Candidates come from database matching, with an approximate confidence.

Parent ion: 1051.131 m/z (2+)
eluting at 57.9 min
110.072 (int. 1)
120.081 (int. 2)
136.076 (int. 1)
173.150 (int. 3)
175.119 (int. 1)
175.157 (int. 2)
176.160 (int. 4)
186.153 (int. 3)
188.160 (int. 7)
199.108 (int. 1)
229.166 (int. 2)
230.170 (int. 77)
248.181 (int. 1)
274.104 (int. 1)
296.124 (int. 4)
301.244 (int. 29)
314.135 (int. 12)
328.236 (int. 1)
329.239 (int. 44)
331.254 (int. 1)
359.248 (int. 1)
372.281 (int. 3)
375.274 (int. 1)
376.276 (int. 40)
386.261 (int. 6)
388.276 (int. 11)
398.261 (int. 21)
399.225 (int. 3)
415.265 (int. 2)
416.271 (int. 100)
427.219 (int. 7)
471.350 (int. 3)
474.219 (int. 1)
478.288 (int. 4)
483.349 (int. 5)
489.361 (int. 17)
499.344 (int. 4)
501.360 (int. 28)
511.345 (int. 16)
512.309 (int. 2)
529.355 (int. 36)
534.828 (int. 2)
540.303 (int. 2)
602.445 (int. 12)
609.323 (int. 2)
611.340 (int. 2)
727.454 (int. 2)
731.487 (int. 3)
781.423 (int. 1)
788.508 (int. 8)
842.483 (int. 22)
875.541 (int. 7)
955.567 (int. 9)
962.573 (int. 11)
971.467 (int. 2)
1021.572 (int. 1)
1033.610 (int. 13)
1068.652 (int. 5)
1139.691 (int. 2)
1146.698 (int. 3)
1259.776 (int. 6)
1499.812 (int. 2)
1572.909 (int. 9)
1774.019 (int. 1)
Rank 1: [+229.1629]-VSIPTDLIASSGEIIK[+229.1629]
Reliability: 0.99
PTMs: a TMT 6/10/11-plex tag on the N-terminus and a TMT 6/10/11-plex tag on K16
Chemical formula: C89[13C]8H167N19[15N]2O29
Monoisotopic mass: 2100.2448 Da
Share of listed intensity explained: 89%
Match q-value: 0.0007
Species: Mus musculus
Measured neutral mass: 2100.247 Da
Order not fixed by the main ion series: P4-T5
Matched peaks:
199.108 → PT internal
230.170 → tag ion
274.104 → SGE internal
296.124 → PTD-H2O internal
301.244 → a1
314.135 → PTD internal
329.239 → b1
359.248 → y1-NH3
376.276 → y1
388.276 → a2
398.261 → b2-H2O
399.225 → SIPT internal
416.271 → b2
427.219 → IPTD internal
471.350 → y2-H2O
489.361 → y2
501.360 → a3
511.345 → b3-H2O
529.355 → b3
540.303 → PTDLI internal
602.445 → y3
611.340 → PTDLIA internal
727.454 → b5
731.487 → y4
788.508 → y5
842.483 → b6
875.541 → y6
955.567 → b7
962.573 → y7
1033.610 → y8
1068.652 → b8
1139.691 → b9
1146.698 → y9
1259.776 → y10
1499.812 → b13
1572.909 → y13

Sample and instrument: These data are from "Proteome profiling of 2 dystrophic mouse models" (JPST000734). The sample was taken from Mus musculus. The peptides result from digestion with trypsin. The instrument was Q Exactive, and the fragmentation method was HCD.